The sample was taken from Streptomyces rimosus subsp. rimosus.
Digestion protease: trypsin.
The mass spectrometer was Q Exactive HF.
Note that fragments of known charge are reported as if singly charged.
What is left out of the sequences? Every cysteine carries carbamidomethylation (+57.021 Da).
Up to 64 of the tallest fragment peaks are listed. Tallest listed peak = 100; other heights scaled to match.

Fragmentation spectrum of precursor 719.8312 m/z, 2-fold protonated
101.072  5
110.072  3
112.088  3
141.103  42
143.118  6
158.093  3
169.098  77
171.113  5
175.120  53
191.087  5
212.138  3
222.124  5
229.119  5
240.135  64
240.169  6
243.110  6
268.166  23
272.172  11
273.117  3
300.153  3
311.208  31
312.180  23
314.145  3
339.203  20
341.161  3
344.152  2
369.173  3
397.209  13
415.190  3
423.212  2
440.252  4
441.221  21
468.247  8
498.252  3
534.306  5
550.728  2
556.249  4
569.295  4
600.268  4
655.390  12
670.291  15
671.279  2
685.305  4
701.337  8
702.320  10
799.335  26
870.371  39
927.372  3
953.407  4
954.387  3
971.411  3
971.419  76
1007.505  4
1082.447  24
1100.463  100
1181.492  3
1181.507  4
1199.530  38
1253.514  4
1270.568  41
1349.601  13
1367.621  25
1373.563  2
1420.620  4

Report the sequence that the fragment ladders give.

The precursor ion (m/z 719.8312, charge 2+) has a neutral mass of 1437.648 Da.

The y-ion series, read from the C-terminus, with a start of 19.018 (water plus a proton):
y1 175.120: +156.102 = R
y2 312.180: +137.060 = H
y3 441.221: +129.041 = E
y4 556.249: +115.028 = D
y5 670.291: +114.042 = N
y6 799.335: +129.044 = E
y7 870.371: +71.036 = A
y8 971.419: +101.048 = T
y9 1100.463: +129.044 = E
y10 1199.530: +99.067 = V
y11 1270.568: +71.038 = A
y12 1367.621: +97.053 = P
The whole peptide (MH+) lies 71.03 above the last y ion, matching A

In the b series, reading runs from the N-terminus and begins at a proton (1.007):
b2 169.098: +168.091 = a gap consistent with A + P
b3 240.135: +71.037 = A
b4 339.203: +99.068 = V
b5 468.247: +129.044 = E
b6 569.295: +101.048 = T

We match the spectrum to APAVETAENDEHR, calculated mass 1437.648 Da.

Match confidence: 99%
Peak annotations:
- imm(H), 110.072
- imm(R-NH3), 112.088
- a2, 141.103
- int. AV-CO, 143.118
- y1-NH3, 158.093
- b2, 169.098
- int. AV, 171.113
- y1, 175.120
- a3, 212.138
- b3-H2O, 222.124
- int. VE, 229.119
- b3, 240.135
- int. PAV, 268.166
- a4, 311.208
- y2, 312.180
- b4, 339.203
- int. PAVE, 397.209
- y3-H2O, 423.212
- a5, 440.252
- y3, 441.221
- b5, 468.247
- y4, 556.249
- b6, 569.295
- y10++, 600.268
- y5, 670.291
- y6, 799.335
- y7, 870.371
- y8-H2O, 953.407
- y8-NH3, 954.387
- y8, 971.419
- y9-H2O, 1082.447
- y9, 1100.463
- y10, 1199.530
- y11, 1270.568
- y12-H2O, 1349.601
- y12, 1367.621